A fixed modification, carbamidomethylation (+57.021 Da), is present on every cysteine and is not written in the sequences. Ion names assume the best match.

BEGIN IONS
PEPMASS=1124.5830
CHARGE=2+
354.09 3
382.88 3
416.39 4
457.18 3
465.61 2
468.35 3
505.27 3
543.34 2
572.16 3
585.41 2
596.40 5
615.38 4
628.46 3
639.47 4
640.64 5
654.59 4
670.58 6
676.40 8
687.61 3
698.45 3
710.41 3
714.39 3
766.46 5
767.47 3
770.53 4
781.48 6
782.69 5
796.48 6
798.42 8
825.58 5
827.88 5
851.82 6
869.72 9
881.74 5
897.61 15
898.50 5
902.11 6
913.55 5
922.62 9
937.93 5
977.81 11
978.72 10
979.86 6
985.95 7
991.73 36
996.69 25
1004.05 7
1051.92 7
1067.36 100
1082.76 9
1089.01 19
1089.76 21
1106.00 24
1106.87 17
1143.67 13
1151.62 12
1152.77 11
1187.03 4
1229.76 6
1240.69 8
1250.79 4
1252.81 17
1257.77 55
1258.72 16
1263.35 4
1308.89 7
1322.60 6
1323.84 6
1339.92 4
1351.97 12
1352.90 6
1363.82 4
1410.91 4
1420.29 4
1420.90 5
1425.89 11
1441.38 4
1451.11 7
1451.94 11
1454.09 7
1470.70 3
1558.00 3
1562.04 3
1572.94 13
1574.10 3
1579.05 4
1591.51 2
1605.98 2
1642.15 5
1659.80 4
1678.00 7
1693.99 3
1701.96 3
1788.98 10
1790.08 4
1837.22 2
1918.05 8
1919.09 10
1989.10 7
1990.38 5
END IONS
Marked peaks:
y9: 991.73
y11: 1252.81
y12: 1351.97
y14: 1579.05
y15: 1678.00
y19++: 1067.36
b6: 670.58
b7: 798.42
b8: 897.61
b9: 996.69
b10: 1143.67
b11: 1257.77
b13: 1425.89
b14: 1572.94
b16: 1788.98
b17: 1918.05
b18: 1989.10
b7-NH3: 781.48
b11-NH3: 1240.69
a5: 543.34
a7: 770.53
a8: 869.72
a11: 1229.76
b8 M+1: 898.50
b11 M+1: 1258.72
y12 M+1: 1352.90
b14 M+1: 1574.10
b16 M+1: 1790.08
b17 M+1: 1919.09
Ranked matches:
#1 DREGIVQVVFNPAFSEEALK | 0.99
Modifications: none; Elemental formula: C101H158N26O32; Explained intensity: 51%; Neutral mass: 2247.151 Da; Order taken from the database: R2-I5, P12-A13, S15-E16, L19-K20

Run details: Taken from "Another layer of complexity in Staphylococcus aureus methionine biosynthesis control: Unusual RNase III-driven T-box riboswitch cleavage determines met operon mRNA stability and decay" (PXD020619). This sample is of Staphylococcus aureus subsp. aureus str. Newman origin. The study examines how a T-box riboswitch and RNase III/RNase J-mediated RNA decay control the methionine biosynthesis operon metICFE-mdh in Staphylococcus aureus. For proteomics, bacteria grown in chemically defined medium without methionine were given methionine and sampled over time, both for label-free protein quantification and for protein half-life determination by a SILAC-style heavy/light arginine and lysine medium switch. The sample: strain: Newman; material: cells; medium: chemically defined medium without methionine; treatment: methionine addition after methionine deprivation; dose: 10 mM methionine. Peptides were produced with trypsin as the protease. The fragment scans are low resolution (about ±0.5 m/z).